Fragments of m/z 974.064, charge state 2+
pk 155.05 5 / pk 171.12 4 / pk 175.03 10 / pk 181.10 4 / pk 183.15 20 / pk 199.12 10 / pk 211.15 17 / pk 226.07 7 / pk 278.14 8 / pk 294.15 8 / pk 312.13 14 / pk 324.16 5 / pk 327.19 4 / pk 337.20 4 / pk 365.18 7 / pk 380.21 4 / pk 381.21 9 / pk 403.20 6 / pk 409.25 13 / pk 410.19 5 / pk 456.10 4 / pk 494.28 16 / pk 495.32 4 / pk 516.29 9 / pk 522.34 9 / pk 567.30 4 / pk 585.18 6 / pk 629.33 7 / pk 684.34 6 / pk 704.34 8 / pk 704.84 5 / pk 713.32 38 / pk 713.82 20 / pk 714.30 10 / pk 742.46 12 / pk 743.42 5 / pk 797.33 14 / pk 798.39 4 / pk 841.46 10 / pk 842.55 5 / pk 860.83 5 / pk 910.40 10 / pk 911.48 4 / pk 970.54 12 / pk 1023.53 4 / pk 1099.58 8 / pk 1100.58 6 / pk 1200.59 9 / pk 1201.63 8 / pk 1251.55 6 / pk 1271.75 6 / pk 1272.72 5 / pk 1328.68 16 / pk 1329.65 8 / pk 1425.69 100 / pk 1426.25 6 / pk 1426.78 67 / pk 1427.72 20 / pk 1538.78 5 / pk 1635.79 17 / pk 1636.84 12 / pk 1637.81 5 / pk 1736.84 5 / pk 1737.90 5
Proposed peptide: LPTPIPGATEEVLLIIDR - high, 99%
Mods: none | Share of listed intensity explained: 63% | Bond coverage: 15 of 17 | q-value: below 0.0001 | Protein: RuBisCO accumulation factor 1 (raf1, Q10XM9) | Location: 296-313 | Taxon: Trichodesmium erythraeum | Residues the ladder does not order: L1-P2, I16-D17
Assigned peaks: 1425.69 y13+, 713.32 y13++, 183.15 a2+, 1635.79 y15+, 211.15 b2+, 1328.68 y12+, 494.28 a5+, 312.13 b3+, 409.25 b4+, 1636.84 y15+ isotope, 742.46 y6+, 970.54 y8+, 175.03 y1+, 841.46 y7+, 381.21 a4+, 1200.59 y10+, 516.29 y4+, 522.34 b5+, 1329.65 y12+ isotope, 1099.58 y9+, 704.34 y13-H2O++, 294.15 b3-H2O+, 1201.63 y10+ isotope, 629.33 y5+, 1271.75 y11+, 1100.58 y9+ isotope, 403.20 y3+, 1272.72 y11+ isotope, 1538.78 y14+, 1737.90 y16+ isotope, 1736.84 y16+, 842.55 y7+ isotope, 410.19 b4+ isotope, 743.42 y6+ isotope

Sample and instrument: The biological material was derived from Trichodesmium erythraeum IMS101. Sample conditions: strain: IMS101. Proteins were proteolysed with trypsin. Note that the instrument was Orbitrap Fusion. Fragment tolerance: 0.5 m/z.